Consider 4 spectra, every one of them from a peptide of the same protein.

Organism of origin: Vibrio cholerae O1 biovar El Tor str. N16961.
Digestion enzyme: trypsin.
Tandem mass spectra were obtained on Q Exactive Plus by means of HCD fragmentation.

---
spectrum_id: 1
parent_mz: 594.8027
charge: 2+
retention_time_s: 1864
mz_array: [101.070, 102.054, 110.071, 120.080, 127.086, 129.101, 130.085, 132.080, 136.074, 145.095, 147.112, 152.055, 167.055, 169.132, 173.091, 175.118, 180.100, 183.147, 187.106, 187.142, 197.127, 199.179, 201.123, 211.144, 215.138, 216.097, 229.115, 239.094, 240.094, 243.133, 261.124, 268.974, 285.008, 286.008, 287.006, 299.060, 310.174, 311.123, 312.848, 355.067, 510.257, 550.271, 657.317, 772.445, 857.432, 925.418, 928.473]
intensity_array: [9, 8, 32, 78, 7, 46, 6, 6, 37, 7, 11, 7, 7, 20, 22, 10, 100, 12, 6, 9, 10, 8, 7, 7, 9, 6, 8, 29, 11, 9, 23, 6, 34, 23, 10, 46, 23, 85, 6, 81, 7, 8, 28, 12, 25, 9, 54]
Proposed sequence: LM[Oxidation]ATVFAEYK
P(correct): 99%
Identified fragments:
* 147.11 = y(1)
* 310.17 = y(2)
* 510.26 = y(4)
* 657.32 = y(5)
* 857.43 = y(7)
* 928.47 = y(8)
* 261.12 = b(2)
* 129.10 = y(1)-H2O
* 130.09 = y(1)-NH3
* 197.13 = b(2)-CH4SO
* 102.05 = Imm-E
* 120.08 = Imm-F
* 136.07 = Imm-Y

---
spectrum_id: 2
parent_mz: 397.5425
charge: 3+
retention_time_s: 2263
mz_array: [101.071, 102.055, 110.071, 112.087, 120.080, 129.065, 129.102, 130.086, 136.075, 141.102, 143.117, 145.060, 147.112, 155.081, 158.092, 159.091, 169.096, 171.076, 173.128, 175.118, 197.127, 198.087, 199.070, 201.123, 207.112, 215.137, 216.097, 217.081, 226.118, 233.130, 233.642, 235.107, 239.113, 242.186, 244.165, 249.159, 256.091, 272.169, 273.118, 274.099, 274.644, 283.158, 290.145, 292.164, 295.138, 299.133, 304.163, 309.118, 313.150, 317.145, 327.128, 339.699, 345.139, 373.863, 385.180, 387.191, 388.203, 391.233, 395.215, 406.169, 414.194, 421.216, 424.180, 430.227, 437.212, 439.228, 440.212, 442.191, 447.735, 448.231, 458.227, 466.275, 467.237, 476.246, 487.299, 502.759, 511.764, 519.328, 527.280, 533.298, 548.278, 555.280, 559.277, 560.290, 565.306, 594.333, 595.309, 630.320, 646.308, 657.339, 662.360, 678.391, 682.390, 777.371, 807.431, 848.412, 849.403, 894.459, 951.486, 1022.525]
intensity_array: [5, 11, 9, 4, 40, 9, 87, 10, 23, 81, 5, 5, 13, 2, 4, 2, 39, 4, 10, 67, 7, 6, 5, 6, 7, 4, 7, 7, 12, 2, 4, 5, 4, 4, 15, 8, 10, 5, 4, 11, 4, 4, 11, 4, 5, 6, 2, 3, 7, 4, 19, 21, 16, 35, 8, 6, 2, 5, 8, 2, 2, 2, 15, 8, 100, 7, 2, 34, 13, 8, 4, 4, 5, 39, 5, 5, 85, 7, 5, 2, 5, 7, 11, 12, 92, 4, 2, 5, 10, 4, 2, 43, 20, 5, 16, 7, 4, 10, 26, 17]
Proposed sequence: APAGSEIKFDR
P(correct): 99%
Identified fragments:
* 175.12 = y(1)
* 290.15 = y(2)
* 437.21 = y(3)
* 565.31 = y(4)
* 283.16 = y(4)^2
* 678.39 = y(5)
* 339.70 = y(5)^2
* 807.43 = y(6)
* 894.46 = y(7)
* 447.74 = y(7)^2
* 951.49 = y(8)
* 476.25 = y(8)^2
* 1022.53 = y(9)
* 511.76 = y(9)^2
* 560.29 = y(10)^2
* 373.86 = y(10)^3
* 169.10 = b(2)
* 158.09 = y(1)-NH3
* 273.12 = y(2)-NH3
* 548.28 = y(4)-NH3
* 274.64 = y(4)-NH3^2
* 395.22 = y(6)-H2O^2
* 467.24 = y(8)-H2O^2
* 502.76 = y(9)-H2O^2
* 141.10 = a(2)
* 101.07 = internal AG-CO
* 129.07 = internal AG
* 145.06 = internal GS
* 198.09 = internal AGS-H2O
* 199.07 = internal SE-H2O
* 216.10 = internal AGS
* 217.08 = internal SE
* 226.12 = internal PAG
* 242.19 = internal IK
* 313.15 = internal PAGS
* 345.14 = internal AGSE
* 442.19 = internal PAGSE
* 102.06 = Imm-E
* 112.09 = Imm-R-NH3
* 120.08 = Imm-F

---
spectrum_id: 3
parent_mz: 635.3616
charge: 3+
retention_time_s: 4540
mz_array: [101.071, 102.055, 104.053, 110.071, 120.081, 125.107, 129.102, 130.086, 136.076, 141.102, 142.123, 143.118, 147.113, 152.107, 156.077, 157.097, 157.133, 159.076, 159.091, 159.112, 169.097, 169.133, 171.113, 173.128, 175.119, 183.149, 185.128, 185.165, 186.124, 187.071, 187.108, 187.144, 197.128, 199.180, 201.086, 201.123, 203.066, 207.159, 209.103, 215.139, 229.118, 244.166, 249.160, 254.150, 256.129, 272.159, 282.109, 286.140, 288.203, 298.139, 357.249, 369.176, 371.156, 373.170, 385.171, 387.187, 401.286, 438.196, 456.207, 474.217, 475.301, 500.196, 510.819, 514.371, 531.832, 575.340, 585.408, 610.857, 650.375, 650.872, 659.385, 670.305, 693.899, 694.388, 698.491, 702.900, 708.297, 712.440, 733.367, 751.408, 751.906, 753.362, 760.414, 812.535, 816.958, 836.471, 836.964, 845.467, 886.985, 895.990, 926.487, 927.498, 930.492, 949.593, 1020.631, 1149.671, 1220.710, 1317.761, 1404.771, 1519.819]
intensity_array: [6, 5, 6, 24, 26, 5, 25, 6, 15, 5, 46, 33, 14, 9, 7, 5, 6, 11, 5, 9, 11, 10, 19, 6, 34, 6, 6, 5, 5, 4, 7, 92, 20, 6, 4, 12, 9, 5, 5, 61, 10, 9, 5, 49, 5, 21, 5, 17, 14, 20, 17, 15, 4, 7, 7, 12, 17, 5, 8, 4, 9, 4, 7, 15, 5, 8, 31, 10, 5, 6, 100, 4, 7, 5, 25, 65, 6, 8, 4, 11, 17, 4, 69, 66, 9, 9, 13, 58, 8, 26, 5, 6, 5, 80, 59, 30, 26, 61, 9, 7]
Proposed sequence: ITGIDSPAEAHNLALLLR
P(correct): 99%
Identified fragments:
* 175.12 = y(1)
* 288.20 = y(2)
* 401.29 = y(3)
* 514.37 = y(4)
* 585.41 = y(5)
* 698.49 = y(6)
* 812.54 = y(7)
* 949.59 = y(8)
* 475.30 = y(8)^2
* 1020.63 = y(9)
* 510.82 = y(9)^2
* 1149.67 = y(10)
* 575.34 = y(10)^2
* 1220.71 = y(11)
* 610.86 = y(11)^2
* 1317.76 = y(12)
* 659.39 = y(12)^2
* 702.90 = y(13)^2
* 1519.82 = y(14)
* 760.41 = y(14)^2
* 816.96 = y(15)^2
* 845.47 = y(16)^2
* 895.99 = y(17)^2
* 215.14 = b(2)
* 272.16 = b(3)
* 650.38 = y(12)-H2O^2
* 650.87 = y(12)-NH3^2
* 693.90 = y(13)-H2O^2
* 694.39 = y(13)-NH3^2
* 751.41 = y(14)-H2O^2
* 751.91 = y(14)-NH3^2
* 886.99 = y(17)-H2O^2
* 197.13 = b(2)-H2O
* 254.15 = b(3)-H2O
* 187.14 = a(2)
* 244.17 = a(3)
* 141.10 = internal PA-CO
* 143.12 = internal GI-CO
* 157.13 = internal LA-CO
* 159.08 = internal TG
* 169.10 = internal PA
* 171.11 = internal GI
* 185.13 = internal LA
* 201.09 = internal AE
* 201.12 = internal ID-CO
* 203.07 = internal DS
* 209.10 = internal AH
* 229.12 = internal ID
* 256.13 = internal SPA
* 286.14 = internal GID
* 298.14 = internal PAE
* 369.18 = internal PAEA
* 371.16 = internal DSPA
* 373.17 = internal GIDS
* 385.17 = internal SPAE
* 387.19 = internal TGID
* 102.06 = Imm-E
* 110.07 = Imm-H

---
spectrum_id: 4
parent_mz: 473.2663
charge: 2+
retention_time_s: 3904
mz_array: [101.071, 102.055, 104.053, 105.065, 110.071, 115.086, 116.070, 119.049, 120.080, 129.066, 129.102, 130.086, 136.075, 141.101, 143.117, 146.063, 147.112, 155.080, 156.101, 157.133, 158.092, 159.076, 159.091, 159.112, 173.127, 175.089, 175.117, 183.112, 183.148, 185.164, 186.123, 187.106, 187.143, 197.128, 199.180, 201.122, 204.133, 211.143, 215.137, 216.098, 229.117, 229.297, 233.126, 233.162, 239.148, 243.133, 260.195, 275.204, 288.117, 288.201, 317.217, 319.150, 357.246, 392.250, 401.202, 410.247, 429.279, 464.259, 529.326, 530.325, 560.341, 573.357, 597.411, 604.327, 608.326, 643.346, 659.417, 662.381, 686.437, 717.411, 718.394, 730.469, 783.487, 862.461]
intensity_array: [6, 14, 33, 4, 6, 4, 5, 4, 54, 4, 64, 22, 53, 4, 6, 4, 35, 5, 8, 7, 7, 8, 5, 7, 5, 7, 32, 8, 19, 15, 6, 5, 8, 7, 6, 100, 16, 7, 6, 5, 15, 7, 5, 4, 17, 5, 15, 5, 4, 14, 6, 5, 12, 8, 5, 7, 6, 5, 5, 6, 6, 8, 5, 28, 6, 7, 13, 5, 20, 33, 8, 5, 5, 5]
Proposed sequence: DIISEALGK
P(correct): 98%
Identified fragments:
* 147.11 = y(1)
* 204.13 = y(2)
* 317.22 = y(3)
* 604.33 = y(6)
* 717.41 = y(7)
* 229.12 = b(2)
* 129.10 = y(1)-H2O
* 130.09 = y(1)-NH3
* 186.12 = y(2)-H2O
* 187.11 = y(2)-NH3
* 201.12 = a(2)
* 464.26 = prec-H2O^2
* 288.12 = internal SEA
* 401.20 = internal ISEA
* 102.06 = Imm-E

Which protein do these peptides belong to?
Protein translocase subunit SecD (secD, Q9KTY7).

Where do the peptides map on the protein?
DIISEALGK (89-97), APAGSEIKFDR (300-310), LMATVFAEYK (366-375), ITGIDSPAEAHNLALLLR (410-427).

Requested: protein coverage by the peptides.
The coverage comes to 48 of 617 residues, or 8%.